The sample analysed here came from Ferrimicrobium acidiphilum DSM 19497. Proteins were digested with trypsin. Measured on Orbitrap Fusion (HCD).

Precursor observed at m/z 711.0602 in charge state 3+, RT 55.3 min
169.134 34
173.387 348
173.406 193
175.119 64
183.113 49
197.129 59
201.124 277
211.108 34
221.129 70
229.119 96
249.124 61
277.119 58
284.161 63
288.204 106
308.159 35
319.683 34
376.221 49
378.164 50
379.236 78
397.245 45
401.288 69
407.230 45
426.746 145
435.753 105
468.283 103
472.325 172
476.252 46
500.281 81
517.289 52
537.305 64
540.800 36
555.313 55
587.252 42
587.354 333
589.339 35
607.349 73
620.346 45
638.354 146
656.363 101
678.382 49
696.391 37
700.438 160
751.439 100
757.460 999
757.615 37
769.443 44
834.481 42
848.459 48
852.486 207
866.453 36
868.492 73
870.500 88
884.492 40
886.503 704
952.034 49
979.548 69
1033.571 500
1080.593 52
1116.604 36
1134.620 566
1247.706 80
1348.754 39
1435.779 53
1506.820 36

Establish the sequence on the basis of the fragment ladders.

Charge 3+ and m/z 711.0602 put the neutral mass of the precursor at 2130.159 Da.

y series read C-terminus first; origin at water plus a proton (19.018):
y1 175.119: +156.101 = R
y2 288.204: +113.085 = L/I
y3 401.288: +113.084 = L/I
y4 472.325: +71.037 = A
y5 587.354: +115.029 = D
y6 700.438: +113.084 = L/I
y7 757.460: +57.022 = G
y8 886.503: +129.043 = E
y9 1033.571: +147.068 = F
y10 1134.620: +101.049 = T
y11 1247.706: +113.086 = L/I
y12 1348.754: +101.048 = T
y13 1435.779: +87.025 = S
y14 1506.820: +71.041 = A
Gap from the last y ion to MH+: 624.35 = an open gap

Reading the b ions from the N-terminus, with a proton (1.007) as the start:
b2 229.119: +228.112 = possibly D + L/I, or E + V, or M + P
b? 696.391: +467.272 = an open gap

b 229.119 plus y 1506.820 differs from the neutral mass plus two protons by 396.23 = an open gap

Result: <gap 228.112><gap 396.23>ASTLTFEGLDALLR, incomplete where a mass is shown. Mass does not tell L from I, so L stands for either.

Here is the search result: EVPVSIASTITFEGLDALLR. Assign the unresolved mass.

Gap 228.112 -> EV (228.111)
Gap 396.23 -> PVSI (396.237)
The whole peptide comes to 2130.157 Da, against 2130.159 measured.

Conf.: 0.99
What each peak is:
y7: 757.460
y8: 886.503
y10: 1134.620
y9: 1033.571
y5: 587.354
a2: 201.124
y4: 472.325
y6: 700.438
y2: 288.204
internal-PVSIA: 468.283
b2: 229.119
y11: 1247.706
y7^2: 379.236
b6-18: 607.349
y8-18: 868.492
internal-TF-28: 221.129
b10-18: 979.548
y3: 401.288
y1: 175.119
internal-PVS: 284.161
internal-TF: 249.124
internal-VP: 197.129
internal-FE: 277.119
internal-PVSIAS: 555.313
y13: 1435.779
y9^2: 517.289
b11-18: 1080.593
y18^2: 952.034
b7-18: 678.382
internal-PVSI: 397.245
b4-18: 407.230
y12: 1348.754
b7: 696.391
y14: 1506.820
y10-18: 1116.604
b3-18: 308.159
b2-18: 211.108
internal-VP-28: 169.134